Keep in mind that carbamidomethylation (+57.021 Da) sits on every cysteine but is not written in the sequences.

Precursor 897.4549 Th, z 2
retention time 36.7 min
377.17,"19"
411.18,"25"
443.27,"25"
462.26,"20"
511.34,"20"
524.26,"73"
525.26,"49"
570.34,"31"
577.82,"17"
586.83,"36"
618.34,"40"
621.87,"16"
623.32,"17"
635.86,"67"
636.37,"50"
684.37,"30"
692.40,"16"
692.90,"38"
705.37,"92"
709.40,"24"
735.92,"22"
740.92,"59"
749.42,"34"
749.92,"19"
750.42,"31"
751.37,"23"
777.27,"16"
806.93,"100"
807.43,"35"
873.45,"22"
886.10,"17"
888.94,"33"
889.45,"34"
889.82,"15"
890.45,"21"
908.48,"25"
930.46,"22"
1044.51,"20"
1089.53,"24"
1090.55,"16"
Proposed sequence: GFGDLKSPAGLQVLNDY - 0.99
PTMs: none
Molecular formula: C81H124N20O26
Calculated mass: 1792.8996 Da
Backbone bonds with an ion: 11 of 16
Protein match: Elongation factor 1-beta (EEF1B2, P24534)
Protein positions: 2-18
Organism: Homo sapiens
Observed mass: 1792.895 Da
Stretches of unproven order: G1-D4, L5-K6, P8-A9
Fragment assignments:
  377.17 b(4)+
  411.18 y(3)+
  462.26 a(5)+
  524.26 y(4)+
  618.34 b(6)+
  623.32 y(5)+
  635.86 b(13)++
  692.40 b(14)++
  705.37 b(7)+
  709.40 y(13)++
  749.42 b(15)++
  751.37 y(6)+
  806.93 b(16)++
  873.45 b(9)+
  888.94 precursor-H2O++
  930.46 b(10)+
  1089.53 y(10)+
  1090.55 y(10)+ 13C

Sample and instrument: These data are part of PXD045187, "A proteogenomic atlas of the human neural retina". Sample source (organism): Homo sapiens. Conditions of this sample: material: neural retina; clinical group: healthy (no visual impairment). The digesting enzyme was chymotrypsin. The instrument in this experiment was timsTOF Pro 2. Fragment tolerance: 0.5 m/z.